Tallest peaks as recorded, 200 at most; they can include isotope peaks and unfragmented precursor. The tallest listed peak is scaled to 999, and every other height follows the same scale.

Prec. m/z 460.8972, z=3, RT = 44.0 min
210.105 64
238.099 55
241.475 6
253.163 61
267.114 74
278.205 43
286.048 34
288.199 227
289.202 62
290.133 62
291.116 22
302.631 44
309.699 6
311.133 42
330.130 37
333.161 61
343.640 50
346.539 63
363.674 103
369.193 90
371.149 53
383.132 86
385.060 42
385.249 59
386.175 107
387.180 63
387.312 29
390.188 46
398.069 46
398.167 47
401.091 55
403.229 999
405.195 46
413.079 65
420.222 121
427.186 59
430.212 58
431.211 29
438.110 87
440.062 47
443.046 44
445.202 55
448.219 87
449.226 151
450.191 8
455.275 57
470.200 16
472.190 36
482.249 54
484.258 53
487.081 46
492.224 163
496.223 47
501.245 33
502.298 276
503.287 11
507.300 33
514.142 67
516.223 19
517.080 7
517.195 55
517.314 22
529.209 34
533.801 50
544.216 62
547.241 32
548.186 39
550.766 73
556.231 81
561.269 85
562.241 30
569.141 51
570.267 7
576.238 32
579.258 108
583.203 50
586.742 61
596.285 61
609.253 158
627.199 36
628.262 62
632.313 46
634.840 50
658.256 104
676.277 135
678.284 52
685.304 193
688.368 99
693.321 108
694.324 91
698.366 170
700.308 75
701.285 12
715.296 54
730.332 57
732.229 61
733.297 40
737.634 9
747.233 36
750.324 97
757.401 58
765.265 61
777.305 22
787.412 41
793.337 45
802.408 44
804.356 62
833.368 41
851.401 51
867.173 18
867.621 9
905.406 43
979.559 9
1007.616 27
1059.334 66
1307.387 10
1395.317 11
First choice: DKGFMNWVDLR
ID confidence: confident, 99%
PTMs: none
Monoisotopic mass: 1379.6656 Da
Explained intensity: 29%
Bond coverage: 6 of 10
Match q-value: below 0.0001
From protein: Aspartate--tRNA ligase (aspS, A5FKJ2)
Residues: 30-40
Order not shown by the fragments: D1-F4, L10-R11
Ions assigned:
  403.229 y3
  502.298 y4
  288.199 y2
  676.277 b6-NH3
  420.222 a4
  579.258 b5
  688.368 y5
  448.219 b4
  290.133 b5++
  289.202 y2 iso1
  430.212 b4-H2O
  547.241 b9++
  431.211 b4-H2O iso1

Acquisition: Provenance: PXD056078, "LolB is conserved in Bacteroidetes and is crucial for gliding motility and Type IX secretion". Material from Flavobacterium johnsoniae was analysed. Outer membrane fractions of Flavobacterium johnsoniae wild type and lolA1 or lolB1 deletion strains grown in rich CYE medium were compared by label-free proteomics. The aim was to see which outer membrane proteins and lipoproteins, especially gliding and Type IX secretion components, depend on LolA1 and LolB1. Protease: trypsin. These spectra were measured on timsTOF Pro.